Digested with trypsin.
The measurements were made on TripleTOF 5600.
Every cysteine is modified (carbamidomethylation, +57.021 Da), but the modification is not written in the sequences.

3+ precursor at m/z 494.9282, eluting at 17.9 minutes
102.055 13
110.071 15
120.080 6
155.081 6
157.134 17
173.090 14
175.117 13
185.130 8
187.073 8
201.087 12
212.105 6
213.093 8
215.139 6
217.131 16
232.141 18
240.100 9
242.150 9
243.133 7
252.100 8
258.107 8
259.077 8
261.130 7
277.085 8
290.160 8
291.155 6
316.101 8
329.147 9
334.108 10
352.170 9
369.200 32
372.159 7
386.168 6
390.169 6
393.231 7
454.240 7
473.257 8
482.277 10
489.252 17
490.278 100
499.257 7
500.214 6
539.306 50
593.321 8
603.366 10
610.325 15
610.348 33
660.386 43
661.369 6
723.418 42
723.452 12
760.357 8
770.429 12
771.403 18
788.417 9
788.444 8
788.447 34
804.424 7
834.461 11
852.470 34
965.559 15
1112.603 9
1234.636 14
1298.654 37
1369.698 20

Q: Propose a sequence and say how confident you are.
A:
1. LAGEM[+15.9949]LELAGIHGR (very high)

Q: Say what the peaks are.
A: 102.055 = immonium E | 110.071 = immonium H | 157.134 = a2 | 175.117 = y1 | 185.130 = b2 | 187.073 = internal GE | 215.139 = internal LE-CO | 232.141 = y2 | 240.100 = internal AGE-H2O | 242.150 = b3 | 243.133 = internal LE | 258.107 = internal AGE | 259.077 = internal EM[+15.9949]-H2O | 261.130 = internal M[+15.9949]L | 277.085 = internal EM[+15.9949] | 316.101 = internal GEM[+15.9949]-H2O | 334.108 = internal GEM[+15.9949] | 352.170 = y3-NH3 | 369.200 = y3 | 372.159 = internal EM[+15.9949]L-H2O | 390.169 = internal EM[+15.9949]L | 482.277 = y4 | 489.252 = parent-NH3+++ | 500.214 = b5-H2O | 539.306 = y5 | 593.321 = y6-NH3 | 610.348 = y6 | 723.418 = y7 | 760.357 = b7 | 834.461 = y8-H2O | 852.470 = y8 | 965.559 = y9 | 1112.603 = y10 | 1298.654 = y12 | 1369.698 = y13
Probably co-isolated: AEQGLPFAR, 2+, precursor 494.76. Ions: 201.087 = b2 | 329.147 = b3 | 386.168 = b4 | 393.231 = y3 | 490.278 = y4 | 499.257 = b5 | 603.366 = y5 | 660.386 = y6 | 788.444 = y7